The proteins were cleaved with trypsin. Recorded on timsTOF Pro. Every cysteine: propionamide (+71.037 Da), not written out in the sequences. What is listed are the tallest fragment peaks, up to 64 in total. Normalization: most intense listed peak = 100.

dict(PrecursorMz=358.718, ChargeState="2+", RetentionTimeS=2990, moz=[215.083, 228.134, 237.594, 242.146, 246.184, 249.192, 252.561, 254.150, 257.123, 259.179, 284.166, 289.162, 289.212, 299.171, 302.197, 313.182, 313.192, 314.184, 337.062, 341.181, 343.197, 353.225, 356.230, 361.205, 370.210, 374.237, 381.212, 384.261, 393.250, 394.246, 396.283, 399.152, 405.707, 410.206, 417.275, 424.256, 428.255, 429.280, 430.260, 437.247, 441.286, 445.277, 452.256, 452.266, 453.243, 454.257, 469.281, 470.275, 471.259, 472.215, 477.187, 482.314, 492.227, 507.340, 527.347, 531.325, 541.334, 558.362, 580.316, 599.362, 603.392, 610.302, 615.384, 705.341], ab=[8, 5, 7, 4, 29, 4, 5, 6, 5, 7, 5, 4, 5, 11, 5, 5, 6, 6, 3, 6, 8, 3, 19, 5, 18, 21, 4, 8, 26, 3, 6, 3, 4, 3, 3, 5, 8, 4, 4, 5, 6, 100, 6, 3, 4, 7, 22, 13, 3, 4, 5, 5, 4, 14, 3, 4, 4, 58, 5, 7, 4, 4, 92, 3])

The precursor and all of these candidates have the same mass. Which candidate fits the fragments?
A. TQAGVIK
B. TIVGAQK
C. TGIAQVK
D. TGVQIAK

Option C. Ion types: b and y; matched: 1 for A, 1 for B, 7 for C and 2 for D.

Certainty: firm, 98%
Assigned peaks: 228.134 = internal QV, 246.184 = y2, 254.150 = b3-H2O, 299.171 = internal AQV, 343.197 = b4, 356.230 = y3-H2O, 370.210 = internal GIAQ, 374.237 = y3, 428.255 = y4-NH3, 445.277 = y4, 453.243 = b5-H2O, 471.259 = b5, 541.334 = y5-NH3, 558.362 = y5, 615.384 = y6